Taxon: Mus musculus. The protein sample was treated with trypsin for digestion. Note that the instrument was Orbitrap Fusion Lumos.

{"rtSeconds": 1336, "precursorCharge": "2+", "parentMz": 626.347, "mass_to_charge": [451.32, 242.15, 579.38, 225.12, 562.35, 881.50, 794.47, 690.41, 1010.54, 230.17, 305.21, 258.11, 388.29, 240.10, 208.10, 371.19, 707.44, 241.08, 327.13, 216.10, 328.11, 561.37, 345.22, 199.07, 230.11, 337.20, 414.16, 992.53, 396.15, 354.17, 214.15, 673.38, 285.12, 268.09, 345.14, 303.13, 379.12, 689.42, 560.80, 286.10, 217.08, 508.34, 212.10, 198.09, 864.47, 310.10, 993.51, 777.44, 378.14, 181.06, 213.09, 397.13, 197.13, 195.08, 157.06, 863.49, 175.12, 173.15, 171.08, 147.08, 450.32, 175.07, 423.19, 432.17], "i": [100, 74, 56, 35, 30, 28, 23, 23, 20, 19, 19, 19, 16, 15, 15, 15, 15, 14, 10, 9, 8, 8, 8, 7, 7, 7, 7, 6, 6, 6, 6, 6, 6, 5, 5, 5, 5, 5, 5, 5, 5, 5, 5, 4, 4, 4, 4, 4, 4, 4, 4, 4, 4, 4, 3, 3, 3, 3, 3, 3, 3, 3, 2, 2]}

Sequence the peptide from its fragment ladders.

Charge 2+ and m/z 626.347 put the neutral mass of the precursor at 1250.679 Da.

The y-ion series, read from the C-terminus, with a start of 19.018 (water plus a proton):
y1 451.32: +432.30 = K(+304.21)
y2 579.38: +128.06 = Q
y3 707.44: +128.06 = Q
y4 794.47: +87.03 = S
y5 881.50: +87.03 = S
y6 1010.54: +129.04 = E
Last y ion to whole peptide (MH+): 241.15 = a gap consistent with L/I + Q

Here is the b series, read from the N-terminus and starting from a proton (1.007):
b2 242.15: +241.14 = a gap consistent with L/I + Q
b3 371.19: +129.04 = E

Together the steps give (241.14 Da)ESSQQK[+304.2071], with each open stretch written as its mass.

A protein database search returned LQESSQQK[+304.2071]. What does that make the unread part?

The gap of 241.14 is LQ, calculated 241.143.
The whole peptide comes to 1250.679 Da, against 1250.679 measured.

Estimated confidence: very strong
Peak identities: 451.32: y1, 242.15: b2, 579.38: y2, 225.12: b2-NH3, 562.35: y2-NH3, 881.50: y5, 794.47: y4, 690.41: y3-NH3, 1010.54: y6, 305.21: cleaved tag, 258.11: int(QE), 240.10: int(QE-H2O), 371.19: b3, 707.44: y3, 327.13: int(QES-H2O), 216.10: int(SQ), 561.37: y2-H2O, 199.07: int(ES-H2O), 230.11: int(QE-CO), 992.53: y6-H2O, 354.17: b3-NH3, 214.15: a2, 285.12: int(SSQ-H2O), 345.14: int(QES), 303.13: int(SSQ), 689.42: y3-H2O, 560.80: y7-H2O^2+, 217.08: int(ES), 198.09: int(SQ-H2O), 864.47: y5-NH3, 993.51: y6-NH3, 777.44: y4-NH3, 157.06: int(SS-H2O), 863.49: y5-H2O, 147.08: int(SS-CO), 175.07: int(SS), 432.17: int(QESS)